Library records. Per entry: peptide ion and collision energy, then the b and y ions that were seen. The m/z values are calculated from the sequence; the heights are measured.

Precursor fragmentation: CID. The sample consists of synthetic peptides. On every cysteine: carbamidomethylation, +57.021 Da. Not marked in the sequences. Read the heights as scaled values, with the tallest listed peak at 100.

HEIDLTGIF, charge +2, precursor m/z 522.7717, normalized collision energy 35
166.086 13 y1+
248.114 1 b4++
267.109 1 b2+
279.170 2 y2+
304.656 1 b5++
336.192 2 y3+
355.179 1 b6++
380.193 1 b3+
383.690 4 b7++
437.239 2 y4+
440.232 100 b8++
495.220 2 b4+
550.324 1 y5+
608.304 3 b5+
665.350 1 y6+
709.352 4 b6+
766.373 31 b7+
778.435 1 y7+
879.457 43 b8+
907.477 1 y8+

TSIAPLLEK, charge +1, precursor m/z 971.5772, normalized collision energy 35
276.155 1 y2+
302.171 1 b3+
373.208 1 b4+
389.239 10 y3+
470.261 1 b5+
502.324 3 y4+
583.345 4 b6+
599.376 100 y5+
670.413 26 y6+
696.429 5 b7+
783.497 10 y7+
825.472 7 b8+
870.529 2 y8+

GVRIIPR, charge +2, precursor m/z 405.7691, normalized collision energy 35
157.097 14 b2+
175.119 26 y1+
270.187 1 b5++
272.172 46 y2+
313.198 31 b3+
327.724 9 y5++
377.258 3 y6++
385.256 39 y3+
426.282 12 b4+
498.340 84 y4+
539.366 100 b5+
636.419 14 b6+
654.441 22 y5+